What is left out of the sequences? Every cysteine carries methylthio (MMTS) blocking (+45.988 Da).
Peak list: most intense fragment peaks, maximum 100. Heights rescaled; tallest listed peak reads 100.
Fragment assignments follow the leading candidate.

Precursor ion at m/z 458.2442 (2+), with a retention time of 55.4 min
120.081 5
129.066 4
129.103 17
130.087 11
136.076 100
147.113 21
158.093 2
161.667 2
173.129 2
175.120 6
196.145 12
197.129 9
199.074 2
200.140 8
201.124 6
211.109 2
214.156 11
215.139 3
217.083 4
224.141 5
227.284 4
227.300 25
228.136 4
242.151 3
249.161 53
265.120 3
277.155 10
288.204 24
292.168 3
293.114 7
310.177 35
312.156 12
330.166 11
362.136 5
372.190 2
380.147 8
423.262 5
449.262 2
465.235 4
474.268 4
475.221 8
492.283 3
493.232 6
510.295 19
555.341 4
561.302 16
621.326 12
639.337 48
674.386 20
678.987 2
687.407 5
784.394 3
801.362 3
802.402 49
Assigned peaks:
- y1 +K, 147.113
- y2 +Y, 310.177
- y3 +L, 423.262
- y4 +S, 510.295
- y5 +E, 639.337
- y6 +Y, 802.402
- b2 +LY, 277.155
- b4 +ES, 493.232
- y1-H2O, 129.103
- y1-NH3, 130.087
- y2-H2O, 292.168
- y4-H2O, 492.283
- y5-H2O, 621.326
- y6-H2O, 784.394
- b4-H2O, 475.221
- a2, 249.161
- a4, 465.235
- int(SL-CO), 173.129
- int(ES-H2O), 199.074
- int(SL), 201.124
- int(ES), 217.083
- int(YE-CO), 265.120
- int(YE), 293.114
- int(ESL-H2O), 312.156
- int(ESL), 330.166
- int(YES-H2O), 362.136
- int(YES), 380.147
- immonium Y, 136.076
Ranked matches:
1. LYESLYK	high, 99%
Modifications: none; Theoretical neutral mass: 914.4749 Da; Intensity explained: 71%; Measured neutral mass: 914.474 Da; Residues the ladder does not order: none

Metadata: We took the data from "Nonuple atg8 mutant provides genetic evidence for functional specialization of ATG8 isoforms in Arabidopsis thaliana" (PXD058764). Source organism: Arabidopsis thaliana. Recorded for this sample: strain: Col-0; material: seedlings, 7-day-old; extract: streptavidin pull-down of biotinylated proteins, on-bead trypsin digest. The proteins were cleaved with trypsin. Instrument used: Orbitrap Exploris 480. Fragmentation used: HCD.